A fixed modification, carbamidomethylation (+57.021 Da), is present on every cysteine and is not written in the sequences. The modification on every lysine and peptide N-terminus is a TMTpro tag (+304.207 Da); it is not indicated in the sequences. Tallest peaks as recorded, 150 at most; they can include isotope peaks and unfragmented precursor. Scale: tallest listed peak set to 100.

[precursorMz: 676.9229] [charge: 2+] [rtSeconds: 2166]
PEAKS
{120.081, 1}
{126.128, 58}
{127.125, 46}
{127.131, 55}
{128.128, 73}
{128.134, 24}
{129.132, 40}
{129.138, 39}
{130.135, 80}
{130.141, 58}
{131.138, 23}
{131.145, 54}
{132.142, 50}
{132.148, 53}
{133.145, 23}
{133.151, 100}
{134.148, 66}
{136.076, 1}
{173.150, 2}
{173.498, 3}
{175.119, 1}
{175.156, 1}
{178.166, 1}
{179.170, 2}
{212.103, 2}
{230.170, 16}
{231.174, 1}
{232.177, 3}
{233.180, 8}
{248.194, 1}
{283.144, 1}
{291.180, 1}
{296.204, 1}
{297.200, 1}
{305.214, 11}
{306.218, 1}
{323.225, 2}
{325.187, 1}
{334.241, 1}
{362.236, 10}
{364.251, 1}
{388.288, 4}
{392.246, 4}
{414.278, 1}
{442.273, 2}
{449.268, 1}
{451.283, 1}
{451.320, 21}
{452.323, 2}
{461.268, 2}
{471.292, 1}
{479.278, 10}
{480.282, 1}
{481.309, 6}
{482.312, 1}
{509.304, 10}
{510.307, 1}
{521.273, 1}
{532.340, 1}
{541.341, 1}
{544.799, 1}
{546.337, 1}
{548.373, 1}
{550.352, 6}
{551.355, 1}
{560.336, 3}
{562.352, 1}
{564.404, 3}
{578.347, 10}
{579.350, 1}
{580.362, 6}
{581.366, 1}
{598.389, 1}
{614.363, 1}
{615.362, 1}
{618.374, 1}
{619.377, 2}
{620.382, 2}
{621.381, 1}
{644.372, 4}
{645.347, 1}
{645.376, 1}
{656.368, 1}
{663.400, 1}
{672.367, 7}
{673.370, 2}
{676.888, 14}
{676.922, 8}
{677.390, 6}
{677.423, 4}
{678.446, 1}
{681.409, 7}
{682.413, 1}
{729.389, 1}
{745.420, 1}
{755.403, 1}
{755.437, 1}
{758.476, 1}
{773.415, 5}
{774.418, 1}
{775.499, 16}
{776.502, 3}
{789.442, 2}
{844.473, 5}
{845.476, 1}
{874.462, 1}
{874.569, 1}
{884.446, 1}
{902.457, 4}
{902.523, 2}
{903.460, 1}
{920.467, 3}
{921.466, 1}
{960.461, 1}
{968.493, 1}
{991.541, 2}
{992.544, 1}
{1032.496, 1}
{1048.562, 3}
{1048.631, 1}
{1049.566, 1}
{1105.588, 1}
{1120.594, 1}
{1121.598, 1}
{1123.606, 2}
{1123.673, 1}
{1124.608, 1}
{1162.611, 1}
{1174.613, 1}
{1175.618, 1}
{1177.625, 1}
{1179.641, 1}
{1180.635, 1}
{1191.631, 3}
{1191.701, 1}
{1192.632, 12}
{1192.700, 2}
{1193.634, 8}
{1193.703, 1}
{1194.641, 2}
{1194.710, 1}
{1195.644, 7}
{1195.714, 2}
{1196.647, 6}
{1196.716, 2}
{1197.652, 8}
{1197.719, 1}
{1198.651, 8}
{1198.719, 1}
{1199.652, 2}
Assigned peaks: 451.320 [y1] | 564.404 [y2] | 775.499 [y4] | 874.569 [y5] | 392.246 [b1] | 479.278 [b2] | 578.347 [b3] | 789.442 [b5] | 902.523 [b6] | 758.476 [y4-17] | 461.268 [b2-18] | 560.336 [b3-18] | 364.251 [a1] | 451.283 [a2] | 550.352 [a3] | 676.922 [parent^2] | 325.187 [int PNI] | 305.214 [tag ion] | 126.128 [tag reporter] | 127.125 [tag reporter] | 127.131 [tag reporter] | 128.128 [tag reporter] | 128.134 [tag reporter] | 129.132 [tag reporter] | 129.138 [tag reporter] | 130.135 [tag reporter] | 130.141 [tag reporter] | 131.138 [tag reporter] | 131.145 [tag reporter] | 132.142 [tag reporter] | 132.148 [tag reporter] | 133.145 [tag reporter] | 133.151 [tag reporter] | 134.148 [tag reporter] | 306.218 [tag ion isotope] | 452.323 [y1 isotope] | 480.282 [b2 isotope] | 551.355 [a3 isotope] | 579.350 [b3 isotope] | 677.423 [parent^2 isotope] | 776.502 [y4 isotope]
Peptide: SSVPNIK
Conf.: toss-up, 40%
Also possible: SSVPNLK - toss-up, 40%
Neutral mass: 1351.831 Da

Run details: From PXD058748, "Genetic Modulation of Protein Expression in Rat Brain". This one is from Rattus norvegicus. Conditions of this sample: material: whole brain. The enzyme used for digestion was trypsin. Fragment spectra were generated by HCD and measured on Orbitrap Fusion.